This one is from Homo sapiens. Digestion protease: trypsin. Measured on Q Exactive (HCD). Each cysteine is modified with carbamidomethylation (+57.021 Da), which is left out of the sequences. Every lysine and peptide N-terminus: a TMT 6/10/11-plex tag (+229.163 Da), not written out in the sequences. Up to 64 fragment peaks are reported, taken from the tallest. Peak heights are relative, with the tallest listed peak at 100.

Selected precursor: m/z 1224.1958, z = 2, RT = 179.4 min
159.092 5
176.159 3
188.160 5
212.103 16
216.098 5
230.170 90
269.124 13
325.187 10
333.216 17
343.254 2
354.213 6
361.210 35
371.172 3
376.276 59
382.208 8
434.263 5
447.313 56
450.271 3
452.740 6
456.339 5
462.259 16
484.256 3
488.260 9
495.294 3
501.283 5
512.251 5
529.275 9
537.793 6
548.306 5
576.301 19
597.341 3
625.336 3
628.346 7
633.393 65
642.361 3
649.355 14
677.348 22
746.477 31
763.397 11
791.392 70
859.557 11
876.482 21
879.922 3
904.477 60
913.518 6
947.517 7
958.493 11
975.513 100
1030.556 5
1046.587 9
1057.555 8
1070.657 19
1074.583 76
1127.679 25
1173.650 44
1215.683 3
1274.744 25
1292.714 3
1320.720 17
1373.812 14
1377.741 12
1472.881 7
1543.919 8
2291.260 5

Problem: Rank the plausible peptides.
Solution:
* MTNTNLAVVFGPNLLWAK, probability 0.99

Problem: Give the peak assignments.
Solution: Imm-W at 159.092; int. PN at 212.103; int. TN at 216.098; cleaved tag at 230.170; int. GPN at 269.124; int. PNL at 325.187; a1 at 333.216; b1 at 361.210; y1 at 376.276; int. GPNL at 382.208; a2 at 434.263; y2 at 447.313; b2 at 462.259; a3 at 548.306; b3 at 576.301; y3 at 633.393; a4 at 649.355; b4 at 677.348; y4 at 746.477; a5 at 763.397; b5 at 791.392; y5 at 859.557; a6 at 876.482; b6 at 904.477; a7 at 947.517; b7-NH3 at 958.493; b7 at 975.513; a8 at 1046.587; b8-NH3 at 1057.555; y7 at 1070.657; b8 at 1074.583; y8 at 1127.679; b9 at 1173.650; precursor-NH3++ at 1215.683; y9 at 1274.744; b10 at 1320.720; y10 at 1373.812; b11 at 1377.741; y11 at 1472.881; y12 at 1543.919

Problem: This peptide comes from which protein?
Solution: Rho GTPase-activating protein 1 (ARHGAP1, Q07960), residues 387 to 404.

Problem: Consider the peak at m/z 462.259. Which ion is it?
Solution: It is b2 at m/z 462.259: the first 2 residues (MT), charge 1+.

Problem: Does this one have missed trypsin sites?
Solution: No, none.